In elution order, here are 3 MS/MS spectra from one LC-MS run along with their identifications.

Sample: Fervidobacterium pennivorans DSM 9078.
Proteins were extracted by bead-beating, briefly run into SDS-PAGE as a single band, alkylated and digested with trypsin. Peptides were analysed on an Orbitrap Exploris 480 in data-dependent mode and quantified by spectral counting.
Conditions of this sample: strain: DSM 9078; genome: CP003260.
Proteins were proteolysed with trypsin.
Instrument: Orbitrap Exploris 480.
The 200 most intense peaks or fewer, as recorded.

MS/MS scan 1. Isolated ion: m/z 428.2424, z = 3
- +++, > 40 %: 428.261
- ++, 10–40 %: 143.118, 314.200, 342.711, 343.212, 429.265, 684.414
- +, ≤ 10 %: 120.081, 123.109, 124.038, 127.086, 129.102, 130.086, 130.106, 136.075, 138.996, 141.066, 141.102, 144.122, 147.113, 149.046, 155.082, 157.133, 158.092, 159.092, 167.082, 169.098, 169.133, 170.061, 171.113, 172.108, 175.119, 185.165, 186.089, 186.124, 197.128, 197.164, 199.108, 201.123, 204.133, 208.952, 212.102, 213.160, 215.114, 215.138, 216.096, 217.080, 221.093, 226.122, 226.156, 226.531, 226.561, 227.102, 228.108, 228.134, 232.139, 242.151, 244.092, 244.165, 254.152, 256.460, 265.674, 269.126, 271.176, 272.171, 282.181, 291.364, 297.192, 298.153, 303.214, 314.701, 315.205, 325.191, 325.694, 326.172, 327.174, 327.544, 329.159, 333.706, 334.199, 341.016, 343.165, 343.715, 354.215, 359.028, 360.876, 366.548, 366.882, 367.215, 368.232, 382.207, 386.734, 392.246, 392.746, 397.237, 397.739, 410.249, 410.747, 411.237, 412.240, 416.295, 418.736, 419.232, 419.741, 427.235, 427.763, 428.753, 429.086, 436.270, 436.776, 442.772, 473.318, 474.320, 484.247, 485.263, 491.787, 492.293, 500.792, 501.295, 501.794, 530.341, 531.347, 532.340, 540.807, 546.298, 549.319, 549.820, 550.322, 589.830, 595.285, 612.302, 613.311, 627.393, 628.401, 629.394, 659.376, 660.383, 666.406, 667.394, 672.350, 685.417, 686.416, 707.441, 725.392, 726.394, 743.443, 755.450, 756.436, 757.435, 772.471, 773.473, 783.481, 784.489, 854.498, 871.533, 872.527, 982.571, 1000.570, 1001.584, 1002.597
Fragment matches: 129.102: y1-H2O; 158.092: a2; 147.113: y1; 772.471: y6; 549.319: y9 2+; 871.533: y7; 366.548: y9 3+; 130.086: y1-NH3; 1000.570: y8; 186.089: b2; 659.376: y5; 366.882: y9 3+ 13C; 491.787: y8-H2O 2+; 549.820: y9 2+ 13C; 501.295: y8 2+ 13C; 500.792: y8 2+; 773.473: y6 13C; 436.270: y7 2+; 130.106: y1-H2O 13C; 550.322: y9 2+ 13C2; 854.498: y7-NH3; 334.199: y8 3+; 367.215: y9 3+ 13C2; 982.571: y8-H2O; 546.298: y4; 660.383: y5 13C; 386.734: y6 2+; 540.807: y9-NH3 2+; 501.794: y8 2+ 13C2; 436.776: y7 2+ 13C
Proposed sequence: NAPEVIIRNEK (90%)

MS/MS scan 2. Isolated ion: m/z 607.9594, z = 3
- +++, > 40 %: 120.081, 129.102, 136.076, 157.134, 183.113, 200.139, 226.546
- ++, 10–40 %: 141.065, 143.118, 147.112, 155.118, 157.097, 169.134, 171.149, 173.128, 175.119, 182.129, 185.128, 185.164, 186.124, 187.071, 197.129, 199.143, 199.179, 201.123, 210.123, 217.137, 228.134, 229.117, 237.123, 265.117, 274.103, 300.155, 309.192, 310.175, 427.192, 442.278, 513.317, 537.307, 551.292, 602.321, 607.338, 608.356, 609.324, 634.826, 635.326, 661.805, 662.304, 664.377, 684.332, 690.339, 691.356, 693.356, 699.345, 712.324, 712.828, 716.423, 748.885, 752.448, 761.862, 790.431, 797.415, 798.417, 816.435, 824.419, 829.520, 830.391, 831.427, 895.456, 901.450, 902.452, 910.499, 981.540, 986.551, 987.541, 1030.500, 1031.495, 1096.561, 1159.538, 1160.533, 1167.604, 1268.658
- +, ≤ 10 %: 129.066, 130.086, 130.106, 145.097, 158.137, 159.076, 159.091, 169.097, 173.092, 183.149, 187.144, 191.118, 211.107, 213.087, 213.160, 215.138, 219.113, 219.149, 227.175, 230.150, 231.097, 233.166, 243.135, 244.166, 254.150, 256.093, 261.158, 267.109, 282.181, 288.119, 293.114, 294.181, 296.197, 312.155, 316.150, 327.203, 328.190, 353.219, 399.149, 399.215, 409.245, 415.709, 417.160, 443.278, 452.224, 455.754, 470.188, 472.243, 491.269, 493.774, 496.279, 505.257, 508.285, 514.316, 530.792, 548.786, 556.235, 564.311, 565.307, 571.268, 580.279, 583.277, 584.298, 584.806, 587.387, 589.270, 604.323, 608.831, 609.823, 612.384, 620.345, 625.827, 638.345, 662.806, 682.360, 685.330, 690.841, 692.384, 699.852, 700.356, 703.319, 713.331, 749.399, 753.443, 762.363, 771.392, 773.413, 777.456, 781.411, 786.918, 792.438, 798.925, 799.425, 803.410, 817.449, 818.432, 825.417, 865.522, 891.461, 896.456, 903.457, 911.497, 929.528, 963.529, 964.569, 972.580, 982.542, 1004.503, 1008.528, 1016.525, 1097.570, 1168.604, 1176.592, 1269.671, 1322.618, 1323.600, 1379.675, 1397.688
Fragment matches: 120.081: F immonium; 136.076: Y immonium; 175.119: y1; 300.155: b3; 712.324: y11 2+; 901.450: y7; 1159.538: y9; 712.828: y11 2+ 13C; 1030.500: y8; 693.356: y5; 187.071: b2; 661.805: y10 2+; 662.304: y10 2+ 13C; 902.452: y7 13C; 761.862: y12 2+; 1160.533: y9 13C; 1031.495: y8 13C; 564.311: y4; 159.076: a2; 713.331: y11 2+ 13C2; 903.457: y7 13C2; 762.363: y12 2+ 13C; 1322.618: y10; 580.279: y9 2+; 703.319: b12 2+; 415.709: y6 2+; 662.806: y10 2+ 13C2; 571.268: y9-H2O 2+
Proposed sequence: ADLVTYEEAHEFIER (99%)

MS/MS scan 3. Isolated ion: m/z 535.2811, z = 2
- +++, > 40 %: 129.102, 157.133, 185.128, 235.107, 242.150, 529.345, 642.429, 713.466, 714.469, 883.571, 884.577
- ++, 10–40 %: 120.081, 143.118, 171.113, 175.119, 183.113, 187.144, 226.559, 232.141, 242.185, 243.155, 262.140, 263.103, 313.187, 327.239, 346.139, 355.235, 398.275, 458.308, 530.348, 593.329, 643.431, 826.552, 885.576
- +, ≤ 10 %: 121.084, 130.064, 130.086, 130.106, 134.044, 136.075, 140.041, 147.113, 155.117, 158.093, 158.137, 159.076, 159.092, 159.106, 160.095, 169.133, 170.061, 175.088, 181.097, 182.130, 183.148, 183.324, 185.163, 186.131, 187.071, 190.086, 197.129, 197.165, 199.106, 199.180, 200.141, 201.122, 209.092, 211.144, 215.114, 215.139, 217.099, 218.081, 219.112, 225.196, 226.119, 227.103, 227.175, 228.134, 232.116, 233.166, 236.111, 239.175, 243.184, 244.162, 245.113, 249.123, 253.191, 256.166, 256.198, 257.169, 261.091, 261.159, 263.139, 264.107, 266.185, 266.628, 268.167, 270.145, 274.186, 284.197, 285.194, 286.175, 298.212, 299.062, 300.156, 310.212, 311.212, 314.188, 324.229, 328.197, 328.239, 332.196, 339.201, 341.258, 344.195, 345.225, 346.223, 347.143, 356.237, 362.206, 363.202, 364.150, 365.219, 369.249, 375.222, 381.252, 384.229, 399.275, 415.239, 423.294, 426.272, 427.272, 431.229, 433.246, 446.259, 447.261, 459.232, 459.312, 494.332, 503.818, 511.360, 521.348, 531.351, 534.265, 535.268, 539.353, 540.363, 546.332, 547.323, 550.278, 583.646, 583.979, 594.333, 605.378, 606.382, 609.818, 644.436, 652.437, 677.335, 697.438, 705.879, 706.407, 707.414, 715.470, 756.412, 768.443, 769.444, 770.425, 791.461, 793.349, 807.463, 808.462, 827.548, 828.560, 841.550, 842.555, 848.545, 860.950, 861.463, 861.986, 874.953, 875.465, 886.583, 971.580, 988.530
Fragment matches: 235.107: a2; 120.081: F immonium; 262.140: y2; 593.329: y5; 263.103: b2; 346.139: b3-H2O; 236.111: a2 13C; 807.463: y7; 364.150: b3; 375.222: y3; 706.407: y6; 446.259: y4; 594.333: y5 13C; 808.462: y7 13C; 245.113: y2-NH3; 677.335: b6-H2O; 347.143: b3-H2O 13C; 459.232: b4-H2O; 121.084: F immonium 13C; 707.414: y6 13C; 134.044: y1; 447.261: y4 13C; 264.107: b2 13C
Proposed sequence: DFTLFALKD (90%)